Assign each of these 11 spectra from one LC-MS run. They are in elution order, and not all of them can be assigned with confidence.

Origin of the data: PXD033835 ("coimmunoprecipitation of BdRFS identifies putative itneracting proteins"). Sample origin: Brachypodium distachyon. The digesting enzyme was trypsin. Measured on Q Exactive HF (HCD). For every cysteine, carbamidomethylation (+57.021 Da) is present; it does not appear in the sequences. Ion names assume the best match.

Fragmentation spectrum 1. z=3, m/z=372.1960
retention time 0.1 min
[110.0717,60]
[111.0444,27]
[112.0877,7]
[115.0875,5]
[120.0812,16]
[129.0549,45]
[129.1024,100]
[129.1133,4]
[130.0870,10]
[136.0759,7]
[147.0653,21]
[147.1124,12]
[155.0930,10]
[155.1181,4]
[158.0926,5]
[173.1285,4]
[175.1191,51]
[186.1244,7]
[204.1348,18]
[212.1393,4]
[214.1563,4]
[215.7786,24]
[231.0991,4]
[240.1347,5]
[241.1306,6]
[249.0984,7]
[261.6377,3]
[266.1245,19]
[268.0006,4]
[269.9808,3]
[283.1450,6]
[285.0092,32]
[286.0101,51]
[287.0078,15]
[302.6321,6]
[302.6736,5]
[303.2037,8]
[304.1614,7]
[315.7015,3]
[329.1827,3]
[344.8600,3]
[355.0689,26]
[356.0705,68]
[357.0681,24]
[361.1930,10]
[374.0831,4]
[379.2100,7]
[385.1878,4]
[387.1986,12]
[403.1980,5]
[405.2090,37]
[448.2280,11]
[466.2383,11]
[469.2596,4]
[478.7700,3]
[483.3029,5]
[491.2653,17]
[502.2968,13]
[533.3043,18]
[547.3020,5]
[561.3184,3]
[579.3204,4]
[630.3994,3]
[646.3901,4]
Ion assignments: -
ID: unknown
Some peaks fit a peptide that may have been co-isolated: HQLSLKTER (3+, m/z 371.21): y(1) 175.1191, b(2) 266.1245, y(2) 304.1614, b(3) 379.2100, y(3) 405.2090, b(4) 466.2383, y(4) 533.3043, y(5) 646.3901

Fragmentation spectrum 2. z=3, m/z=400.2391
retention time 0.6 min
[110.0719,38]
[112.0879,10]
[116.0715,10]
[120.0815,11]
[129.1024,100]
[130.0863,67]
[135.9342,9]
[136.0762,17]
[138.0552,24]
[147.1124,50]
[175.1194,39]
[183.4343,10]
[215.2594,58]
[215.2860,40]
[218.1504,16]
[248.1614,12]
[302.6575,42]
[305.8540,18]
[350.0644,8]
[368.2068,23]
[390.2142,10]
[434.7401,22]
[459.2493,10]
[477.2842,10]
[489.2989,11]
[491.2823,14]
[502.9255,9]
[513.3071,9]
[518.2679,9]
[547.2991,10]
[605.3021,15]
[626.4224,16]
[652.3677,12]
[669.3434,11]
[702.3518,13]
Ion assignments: -
ID: no peptide assigned

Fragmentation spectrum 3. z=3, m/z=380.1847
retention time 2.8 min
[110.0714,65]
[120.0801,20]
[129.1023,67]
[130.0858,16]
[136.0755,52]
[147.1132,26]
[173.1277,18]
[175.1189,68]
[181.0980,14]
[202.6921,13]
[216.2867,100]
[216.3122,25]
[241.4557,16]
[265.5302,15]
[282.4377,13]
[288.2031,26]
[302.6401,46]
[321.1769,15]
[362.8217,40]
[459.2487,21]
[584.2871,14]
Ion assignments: -
ID: no peptide assigned

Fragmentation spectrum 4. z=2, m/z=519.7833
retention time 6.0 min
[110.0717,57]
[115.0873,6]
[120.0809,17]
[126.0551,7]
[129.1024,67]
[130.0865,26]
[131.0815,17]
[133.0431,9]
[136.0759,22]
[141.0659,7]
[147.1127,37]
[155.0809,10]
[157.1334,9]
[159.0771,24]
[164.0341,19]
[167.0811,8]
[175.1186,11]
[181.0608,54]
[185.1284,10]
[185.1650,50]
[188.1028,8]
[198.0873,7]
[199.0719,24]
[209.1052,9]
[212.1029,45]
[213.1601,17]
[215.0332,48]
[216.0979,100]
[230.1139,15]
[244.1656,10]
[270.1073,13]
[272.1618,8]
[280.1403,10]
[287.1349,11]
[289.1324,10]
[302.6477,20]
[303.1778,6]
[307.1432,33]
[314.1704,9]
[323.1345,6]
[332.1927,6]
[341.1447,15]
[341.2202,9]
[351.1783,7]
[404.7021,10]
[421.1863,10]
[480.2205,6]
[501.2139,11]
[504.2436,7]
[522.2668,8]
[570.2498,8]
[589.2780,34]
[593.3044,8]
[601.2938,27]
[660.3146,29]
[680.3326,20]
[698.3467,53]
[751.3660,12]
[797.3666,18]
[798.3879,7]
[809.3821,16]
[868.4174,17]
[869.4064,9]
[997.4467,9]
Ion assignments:
129.1024 → y(1)-18
698.3467 → y(7)
185.1650 → a(2)
147.1127 → y(1)
601.2938 → y(6)
130.0865 → y(1)-17
680.3326 → y(7)-18
213.1601 → b(2)
809.3821 → y(8)-17
270.1073 → PGD internal
404.7021 → y(8)-18^2
341.2202 → b(3)
504.2436 → y(5)
332.1927 → y(3)
ID: VIQPPGDGQK
Conf.: highly likely, 95%
Modified residues: none
Explained intensity: 29%
Organism: Brachypodium distachyon

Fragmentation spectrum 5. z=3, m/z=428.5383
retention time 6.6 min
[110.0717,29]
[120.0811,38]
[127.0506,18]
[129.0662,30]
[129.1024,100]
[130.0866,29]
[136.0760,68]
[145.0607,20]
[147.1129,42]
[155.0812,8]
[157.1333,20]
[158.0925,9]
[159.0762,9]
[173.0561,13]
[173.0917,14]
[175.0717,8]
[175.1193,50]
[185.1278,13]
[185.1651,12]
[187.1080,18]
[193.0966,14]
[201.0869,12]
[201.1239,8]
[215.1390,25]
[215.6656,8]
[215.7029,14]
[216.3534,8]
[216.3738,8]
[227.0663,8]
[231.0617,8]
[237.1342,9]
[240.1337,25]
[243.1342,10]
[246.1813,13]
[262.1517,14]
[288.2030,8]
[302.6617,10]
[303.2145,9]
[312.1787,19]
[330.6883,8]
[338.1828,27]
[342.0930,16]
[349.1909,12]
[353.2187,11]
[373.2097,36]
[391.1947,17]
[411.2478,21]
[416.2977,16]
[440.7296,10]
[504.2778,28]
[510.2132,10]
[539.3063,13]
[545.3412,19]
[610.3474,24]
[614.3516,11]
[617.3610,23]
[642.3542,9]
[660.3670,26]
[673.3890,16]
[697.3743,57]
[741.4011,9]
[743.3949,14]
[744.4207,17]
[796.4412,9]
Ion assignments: -
ID: unidentified

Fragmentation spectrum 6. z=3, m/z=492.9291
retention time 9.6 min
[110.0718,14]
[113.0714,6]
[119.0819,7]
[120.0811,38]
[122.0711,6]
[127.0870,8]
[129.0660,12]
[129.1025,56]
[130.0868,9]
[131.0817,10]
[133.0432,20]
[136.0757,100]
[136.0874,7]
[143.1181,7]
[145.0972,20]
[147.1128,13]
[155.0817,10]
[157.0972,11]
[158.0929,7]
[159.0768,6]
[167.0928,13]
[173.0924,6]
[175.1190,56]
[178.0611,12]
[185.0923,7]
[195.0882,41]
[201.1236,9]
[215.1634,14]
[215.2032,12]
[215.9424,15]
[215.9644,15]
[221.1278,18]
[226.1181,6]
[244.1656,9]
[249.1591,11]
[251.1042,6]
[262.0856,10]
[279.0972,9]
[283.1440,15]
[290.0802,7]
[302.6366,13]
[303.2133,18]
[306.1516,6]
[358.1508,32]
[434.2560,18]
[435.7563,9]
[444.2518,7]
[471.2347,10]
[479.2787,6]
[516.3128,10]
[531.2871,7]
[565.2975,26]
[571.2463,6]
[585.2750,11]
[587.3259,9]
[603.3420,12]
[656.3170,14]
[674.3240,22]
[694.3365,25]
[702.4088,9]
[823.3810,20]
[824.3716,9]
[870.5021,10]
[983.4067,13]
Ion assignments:
136.0757 → imm Y
129.1025 → y(1)-18
147.1128 → y(1)
129.0660 → b(2)
603.3420 → y(6)
516.3128 → y(5)
870.5021 → y(9)
130.0868 → y(1)-17
702.4088 → y(7)
435.7563 → y(9)^2
479.2787 → y(10)^2
ID: GAYDLSPAVSPSGKK
Conf.: highly likely, 95%
Modified residues: none
Explained intensity: 25%

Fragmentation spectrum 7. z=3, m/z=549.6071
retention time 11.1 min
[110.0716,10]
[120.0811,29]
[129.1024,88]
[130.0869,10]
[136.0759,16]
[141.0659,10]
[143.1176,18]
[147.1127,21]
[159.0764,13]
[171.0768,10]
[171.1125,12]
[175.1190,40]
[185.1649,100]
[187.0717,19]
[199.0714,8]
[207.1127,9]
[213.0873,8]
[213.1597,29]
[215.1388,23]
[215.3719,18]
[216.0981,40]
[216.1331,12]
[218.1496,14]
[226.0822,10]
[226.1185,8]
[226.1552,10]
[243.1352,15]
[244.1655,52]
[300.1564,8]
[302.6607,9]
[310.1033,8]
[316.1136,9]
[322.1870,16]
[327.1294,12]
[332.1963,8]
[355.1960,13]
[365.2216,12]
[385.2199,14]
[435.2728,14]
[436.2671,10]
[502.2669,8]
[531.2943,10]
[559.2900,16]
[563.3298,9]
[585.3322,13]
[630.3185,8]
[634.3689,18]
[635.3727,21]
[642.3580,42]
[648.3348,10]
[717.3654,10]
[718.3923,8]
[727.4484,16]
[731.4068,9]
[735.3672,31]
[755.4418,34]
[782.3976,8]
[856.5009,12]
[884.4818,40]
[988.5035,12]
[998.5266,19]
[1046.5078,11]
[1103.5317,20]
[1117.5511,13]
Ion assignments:
129.1024 → y(1)-18
215.1388 → a(2)
147.1127 → y(1)
243.1352 → b(2)
1117.5511 → y(10)
1046.5078 → y(9)
130.0869 → y(1)-17
731.4068 → y(6)
300.1564 → b(3)
ID: IEGVMAGEEGEELRK
Conf.: highly likely, 90%
Modified residues: none
Explained intensity: 17%
Organism: Brachypodium distachyon

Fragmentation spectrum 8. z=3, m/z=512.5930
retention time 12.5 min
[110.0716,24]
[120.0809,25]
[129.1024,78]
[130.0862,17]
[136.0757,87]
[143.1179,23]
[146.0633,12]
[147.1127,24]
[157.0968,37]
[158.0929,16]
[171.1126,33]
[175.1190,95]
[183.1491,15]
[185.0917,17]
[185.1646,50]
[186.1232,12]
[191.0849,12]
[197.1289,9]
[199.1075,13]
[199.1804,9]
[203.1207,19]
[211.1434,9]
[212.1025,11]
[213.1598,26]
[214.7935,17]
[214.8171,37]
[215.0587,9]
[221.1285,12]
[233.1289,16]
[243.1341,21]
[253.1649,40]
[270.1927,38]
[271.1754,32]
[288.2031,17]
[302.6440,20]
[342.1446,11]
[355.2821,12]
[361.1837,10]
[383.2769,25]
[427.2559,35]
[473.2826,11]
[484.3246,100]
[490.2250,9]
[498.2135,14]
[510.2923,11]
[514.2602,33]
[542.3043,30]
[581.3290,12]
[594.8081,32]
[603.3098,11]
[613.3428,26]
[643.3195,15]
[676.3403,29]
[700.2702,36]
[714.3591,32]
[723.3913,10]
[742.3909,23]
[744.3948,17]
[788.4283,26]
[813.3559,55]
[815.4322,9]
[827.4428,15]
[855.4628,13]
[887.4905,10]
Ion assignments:
175.1190 → y(1)
136.0757 → imm Y
157.0968 → a(2)
427.2559 → y(8)^2
594.8081 → y(11)^2
676.3403 → y(12)^2
185.0917 → b(2)
158.0929 → y(1)-17
723.3913 → y(7)-17
ID: SPYGYDLPGRPTGR
Conf.: more likely than not, 70%

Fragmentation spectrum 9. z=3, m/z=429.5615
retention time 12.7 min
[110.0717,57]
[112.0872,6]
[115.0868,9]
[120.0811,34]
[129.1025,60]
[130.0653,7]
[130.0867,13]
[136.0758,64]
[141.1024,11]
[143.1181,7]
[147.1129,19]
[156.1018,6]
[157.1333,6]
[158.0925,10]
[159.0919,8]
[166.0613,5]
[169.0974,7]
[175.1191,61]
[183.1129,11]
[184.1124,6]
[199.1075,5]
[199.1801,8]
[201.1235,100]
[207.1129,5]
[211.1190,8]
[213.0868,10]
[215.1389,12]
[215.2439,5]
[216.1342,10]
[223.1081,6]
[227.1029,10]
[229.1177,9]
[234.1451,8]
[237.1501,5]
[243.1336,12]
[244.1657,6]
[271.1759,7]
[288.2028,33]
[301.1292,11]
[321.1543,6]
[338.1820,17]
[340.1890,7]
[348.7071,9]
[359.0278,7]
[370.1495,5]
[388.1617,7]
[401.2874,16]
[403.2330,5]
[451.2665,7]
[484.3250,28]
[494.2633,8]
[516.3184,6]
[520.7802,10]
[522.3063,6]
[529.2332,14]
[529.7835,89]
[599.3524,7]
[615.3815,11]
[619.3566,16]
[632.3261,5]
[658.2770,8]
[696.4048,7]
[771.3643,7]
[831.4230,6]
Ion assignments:
136.0758 → imm Y
175.1191 → y(1)
110.0717 → imm H
288.2028 → y(2)
301.1292 → b(2)
158.0925 → y(1)-17
388.1617 → a(3)
271.1759 → y(2)-17
112.0872 → imm R-17
403.2330 → y(3)
ID: HYDLLIEDLR
Conf.: about even, 50%

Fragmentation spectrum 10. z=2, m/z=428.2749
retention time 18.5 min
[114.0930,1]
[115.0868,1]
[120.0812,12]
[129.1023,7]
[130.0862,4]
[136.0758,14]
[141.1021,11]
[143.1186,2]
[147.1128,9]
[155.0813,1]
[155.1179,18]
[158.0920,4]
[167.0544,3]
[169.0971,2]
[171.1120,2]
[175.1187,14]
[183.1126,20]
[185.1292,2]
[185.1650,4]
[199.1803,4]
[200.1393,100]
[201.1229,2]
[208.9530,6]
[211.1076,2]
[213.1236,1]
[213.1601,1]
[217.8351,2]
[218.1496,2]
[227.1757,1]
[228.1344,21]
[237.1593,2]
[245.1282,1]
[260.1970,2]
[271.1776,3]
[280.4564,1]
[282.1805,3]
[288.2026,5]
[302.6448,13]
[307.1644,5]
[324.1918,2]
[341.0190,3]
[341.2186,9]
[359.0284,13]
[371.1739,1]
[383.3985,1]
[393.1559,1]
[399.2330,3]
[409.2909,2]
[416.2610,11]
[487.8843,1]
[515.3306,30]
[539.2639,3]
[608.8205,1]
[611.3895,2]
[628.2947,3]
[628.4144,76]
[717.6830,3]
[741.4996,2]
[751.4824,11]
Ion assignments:
200.1393 → a(2)
628.4144 → y(5)
515.3306 → y(4)
228.1344 → b(2)
175.1187 → y(1)
416.2610 → y(3)
341.2186 → b(3)
288.2026 → y(2)
158.0920 → y(1)-17
199.1803 → IL-28 internal
185.1650 → LV-28 internal
399.2330 → y(3)-17
271.1776 → y(2)-17
611.3895 → y(5)-17
324.1918 → b(3)-17
741.4996 → y(6)
211.1076 → b(2)-17
227.1757 → IL internal
213.1601 → LV internal
ID: NILVQLR
Conf.: highly likely, 95%
Modified residues: none
Explained intensity: 60%
Organism: Brachypodium distachyon

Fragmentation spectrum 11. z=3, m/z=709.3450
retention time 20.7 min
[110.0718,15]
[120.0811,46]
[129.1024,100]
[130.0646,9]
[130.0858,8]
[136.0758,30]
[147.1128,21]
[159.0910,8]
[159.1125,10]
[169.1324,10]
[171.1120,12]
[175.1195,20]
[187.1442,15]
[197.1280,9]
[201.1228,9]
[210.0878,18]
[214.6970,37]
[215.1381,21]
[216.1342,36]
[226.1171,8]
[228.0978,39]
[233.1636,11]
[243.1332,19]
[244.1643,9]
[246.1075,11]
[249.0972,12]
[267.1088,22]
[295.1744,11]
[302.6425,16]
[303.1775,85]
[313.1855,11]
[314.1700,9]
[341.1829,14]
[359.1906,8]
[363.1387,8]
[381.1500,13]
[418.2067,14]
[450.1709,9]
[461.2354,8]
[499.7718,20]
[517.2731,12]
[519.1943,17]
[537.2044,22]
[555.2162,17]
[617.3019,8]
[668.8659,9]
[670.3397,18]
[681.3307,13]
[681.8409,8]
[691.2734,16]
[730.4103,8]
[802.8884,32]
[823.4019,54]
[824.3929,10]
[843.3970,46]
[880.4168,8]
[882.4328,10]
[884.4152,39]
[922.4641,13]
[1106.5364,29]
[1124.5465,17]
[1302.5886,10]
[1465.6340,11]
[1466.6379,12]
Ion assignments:
303.1775 → y(2)
120.0811 → imm F
228.0978 → b(3)-18
884.4152 → y(15)^2
802.8884 → y(14)^2
136.0758 → imm Y
175.1195 → y(1)
499.7718 → y(8)^2
418.2067 → y(3)
341.1829 → b(4)-18
681.3307 → y(11)^2
246.1075 → b(3)
882.4328 → y(7)-17
359.1906 → b(4)
ID: GSTIYGADFTDVPLRDDQR
Conf.: highly likely, 90%
Modified residues: none
Explained intensity: 31%
Organism: Brachypodium distachyon